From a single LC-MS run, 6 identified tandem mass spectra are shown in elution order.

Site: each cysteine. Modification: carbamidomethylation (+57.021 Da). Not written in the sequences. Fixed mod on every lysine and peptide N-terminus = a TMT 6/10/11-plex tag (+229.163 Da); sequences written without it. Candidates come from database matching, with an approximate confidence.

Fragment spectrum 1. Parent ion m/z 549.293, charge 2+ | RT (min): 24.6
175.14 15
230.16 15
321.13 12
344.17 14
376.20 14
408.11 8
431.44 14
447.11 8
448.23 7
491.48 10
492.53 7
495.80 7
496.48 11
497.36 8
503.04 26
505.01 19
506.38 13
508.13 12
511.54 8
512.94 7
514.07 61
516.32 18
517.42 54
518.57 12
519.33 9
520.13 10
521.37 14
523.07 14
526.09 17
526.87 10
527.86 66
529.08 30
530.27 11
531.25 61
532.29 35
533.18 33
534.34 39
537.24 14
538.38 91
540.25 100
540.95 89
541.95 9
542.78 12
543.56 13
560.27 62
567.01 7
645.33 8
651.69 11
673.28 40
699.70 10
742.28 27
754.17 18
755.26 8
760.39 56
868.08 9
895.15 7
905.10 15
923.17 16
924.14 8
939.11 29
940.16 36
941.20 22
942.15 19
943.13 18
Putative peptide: NSELSYR
P(correct): 0.99
Calculated monoisotopic mass: 1096.5716 Da; Share of listed intensity explained: 31%; From protein: Small G protein signaling modulator 3 (SGSM3, Q96HU1); Order taken from the database: none
Assignments: 175.14 y_1+, 538.38 y_4+, 754.17 y_6+, 344.17 b_1+, 431.44 b_2+, 560.27 b_3+, 673.28 b_4+, 760.39 b_5+, 321.13 y_2-NH3+, 408.11 y_3-NH3+, 742.28 b_5-H2O+, 540.25 parent-H2O++, 755.26 y_6+ M+1

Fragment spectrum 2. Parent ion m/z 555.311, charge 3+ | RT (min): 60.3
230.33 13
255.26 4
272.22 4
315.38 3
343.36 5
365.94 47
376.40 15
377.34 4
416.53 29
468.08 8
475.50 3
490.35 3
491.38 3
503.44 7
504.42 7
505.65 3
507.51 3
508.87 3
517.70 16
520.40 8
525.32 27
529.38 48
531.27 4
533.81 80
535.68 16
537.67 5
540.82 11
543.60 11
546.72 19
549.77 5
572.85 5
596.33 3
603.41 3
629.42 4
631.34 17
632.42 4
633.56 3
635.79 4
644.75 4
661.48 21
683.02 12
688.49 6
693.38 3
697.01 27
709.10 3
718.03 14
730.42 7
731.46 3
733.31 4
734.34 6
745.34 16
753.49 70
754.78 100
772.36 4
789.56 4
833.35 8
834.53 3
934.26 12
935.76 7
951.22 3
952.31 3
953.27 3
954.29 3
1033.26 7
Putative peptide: LCQPFCKPR
P(correct): 0.90
Calculated monoisotopic mass: 1662.9104 Da; Share of listed intensity explained: 16%; From protein: Ubiquitin conjugation factor E4 A (UBE4A, Q14139); Order taken from the database: P4-F5
Assignments: 272.22 y_2+, 629.42 y_3+, 789.56 y_4+, 517.70 y_6++, 661.48 y_8++, 343.36 b_1+, 503.44 b_2+, 631.34 b_3+, 697.01 b_7++, 745.34 b_8++, 603.41 a_3+, 632.42 b_3+ M+1

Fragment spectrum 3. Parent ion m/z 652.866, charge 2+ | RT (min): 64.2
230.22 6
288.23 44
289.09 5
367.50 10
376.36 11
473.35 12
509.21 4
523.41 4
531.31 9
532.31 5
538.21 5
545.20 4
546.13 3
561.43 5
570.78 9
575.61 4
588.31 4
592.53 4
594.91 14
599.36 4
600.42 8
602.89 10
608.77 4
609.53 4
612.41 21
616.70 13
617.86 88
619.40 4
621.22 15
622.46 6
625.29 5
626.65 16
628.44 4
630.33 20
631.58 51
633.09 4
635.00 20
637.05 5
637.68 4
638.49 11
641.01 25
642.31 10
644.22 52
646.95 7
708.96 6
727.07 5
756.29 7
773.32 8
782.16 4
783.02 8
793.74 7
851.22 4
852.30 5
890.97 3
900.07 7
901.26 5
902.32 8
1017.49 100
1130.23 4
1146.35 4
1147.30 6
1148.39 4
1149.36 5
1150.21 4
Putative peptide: STLLEEDIR
P(correct): 0.95
Calculated monoisotopic mass: 1303.7186 Da; Share of listed intensity explained: 23%; From protein: Spermatogenesis-associated protein 2 (SPATA2, Q9UM82); Order taken from the database: S1-L3, L4-E5, I8-R9
Assignments: 288.23 y_2+, 531.31 b_3+, 773.32 b_5+, 902.32 b_6+, 1017.49 b_7+, 756.29 y_6-H2O+

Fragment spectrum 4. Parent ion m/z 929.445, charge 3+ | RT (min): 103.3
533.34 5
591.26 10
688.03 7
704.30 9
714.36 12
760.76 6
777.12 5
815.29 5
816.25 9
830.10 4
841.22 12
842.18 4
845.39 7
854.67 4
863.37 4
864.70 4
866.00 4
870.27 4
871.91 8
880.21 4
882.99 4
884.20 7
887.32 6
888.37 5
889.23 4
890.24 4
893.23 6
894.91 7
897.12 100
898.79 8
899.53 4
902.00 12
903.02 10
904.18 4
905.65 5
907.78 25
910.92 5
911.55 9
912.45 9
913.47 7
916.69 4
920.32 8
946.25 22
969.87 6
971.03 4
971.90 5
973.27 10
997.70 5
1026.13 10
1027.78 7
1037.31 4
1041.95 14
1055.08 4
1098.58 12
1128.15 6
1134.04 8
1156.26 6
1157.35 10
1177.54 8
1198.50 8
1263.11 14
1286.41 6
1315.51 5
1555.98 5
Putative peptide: QIQDMTPLSEQEMNAHLAEESR
P(correct): 0.99
Calculated monoisotopic mass: 2785.3214 Da; Share of listed intensity explained: 32%; From protein: Plexin-D1 (PLXND1, Q9Y4D7); Order taken from the database: Q1-D4, P7-L8, S9-Q11, M13-A15, S21-R22
Assignments: 591.26 y_5+, 704.30 y_6+, 841.22 y_7+, 1157.35 y_10+, 1286.41 y_11+, 816.25 y_14++, 714.36 b_4+, 845.39 b_5+, 946.25 b_6+, 815.29 b_12++, 973.27 b_15++, 1041.95 b_16++, 1098.58 b_17++, 1134.04 b_18++, 1198.50 b_19++, 1263.11 b_20++, 871.91 b_13-H2O++, 842.18 y_7+ M+1

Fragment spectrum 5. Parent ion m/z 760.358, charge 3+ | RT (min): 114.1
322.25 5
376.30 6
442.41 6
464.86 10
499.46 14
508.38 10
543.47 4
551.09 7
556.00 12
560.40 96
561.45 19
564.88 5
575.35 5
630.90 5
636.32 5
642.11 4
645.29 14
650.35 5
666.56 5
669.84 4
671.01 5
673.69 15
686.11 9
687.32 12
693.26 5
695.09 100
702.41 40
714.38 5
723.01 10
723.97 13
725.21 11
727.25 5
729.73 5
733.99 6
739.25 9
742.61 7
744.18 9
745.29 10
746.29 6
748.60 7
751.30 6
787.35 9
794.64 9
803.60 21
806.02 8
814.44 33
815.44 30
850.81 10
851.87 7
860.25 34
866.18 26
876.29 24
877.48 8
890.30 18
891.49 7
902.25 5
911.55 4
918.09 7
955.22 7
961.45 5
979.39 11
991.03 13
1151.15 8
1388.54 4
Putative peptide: GLHEFDSLCDPEVNDFR
P(correct): 0.99
Calculated monoisotopic mass: 2278.0527 Da; Share of listed intensity explained: 19%; From protein: Phosphatidylinositol 4,5-bisphosphate 3-kinase catalytic subunit delta isoform (PIK3CD, O00329); Order taken from the database: G1-E4, P11-E12, N14-D15, F16-R17
Assignments: 322.25 y_2+, 551.09 y_4+, 650.35 y_5+, 876.29 y_7+, 733.99 y_12++, 666.56 b_4+, 464.86 b_6++, 508.38 b_7++, 564.88 b_8++, 645.29 b_9++, 702.41 b_10++, 979.39 b_15++, 556.00 b_8-H2O++, 877.48 y_7+ M+1

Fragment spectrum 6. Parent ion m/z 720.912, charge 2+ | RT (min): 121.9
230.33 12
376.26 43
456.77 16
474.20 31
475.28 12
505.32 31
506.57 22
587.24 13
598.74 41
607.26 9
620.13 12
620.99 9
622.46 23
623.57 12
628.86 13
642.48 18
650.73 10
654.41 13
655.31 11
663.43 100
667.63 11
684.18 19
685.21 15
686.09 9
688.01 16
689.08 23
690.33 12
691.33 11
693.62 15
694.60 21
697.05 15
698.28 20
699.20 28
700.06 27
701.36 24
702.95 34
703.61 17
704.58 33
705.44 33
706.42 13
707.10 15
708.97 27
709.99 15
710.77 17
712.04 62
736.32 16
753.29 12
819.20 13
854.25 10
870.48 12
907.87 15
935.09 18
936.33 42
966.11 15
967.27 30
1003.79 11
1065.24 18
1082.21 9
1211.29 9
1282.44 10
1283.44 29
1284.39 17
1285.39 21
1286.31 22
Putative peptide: EDLTMFVK
P(correct): 0.99
Calculated monoisotopic mass: 1439.8100 Da; Share of listed intensity explained: 16%; From protein: Prolyl 3-hydroxylase 2 (P3H2, Q8IVL5); Order taken from the database: E1-D2, F6-V7
Assignments: 376.26 y_1+, 622.46 y_3+, 753.29 y_4+, 474.20 b_2+, 587.24 b_3+, 819.20 b_5+, 712.04 parent-H2O++, 623.57 y_3+ M+1

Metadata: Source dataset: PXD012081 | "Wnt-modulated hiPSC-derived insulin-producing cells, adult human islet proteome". Biological source: Homo sapiens. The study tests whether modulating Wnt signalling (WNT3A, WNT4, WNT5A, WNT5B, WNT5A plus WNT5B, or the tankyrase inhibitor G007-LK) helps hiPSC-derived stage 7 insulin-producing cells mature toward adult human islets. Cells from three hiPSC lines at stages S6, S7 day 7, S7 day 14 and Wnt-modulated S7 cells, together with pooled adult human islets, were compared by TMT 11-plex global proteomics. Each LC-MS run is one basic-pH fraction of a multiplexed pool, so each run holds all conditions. Sample conditions: run type: fraction series; material: hiPSC-derived pancreatic endocrine cells and adult pancreatic islets (mixed in TMT pool); extract: basic pH reversed-phase peptide fraction. The proteins underwent trypsin digestion. Which instrument and fragmentation? Orbitrap Fusion and CID. Low-resolution MS/MS; allow 0.5 m/z on fragment masses.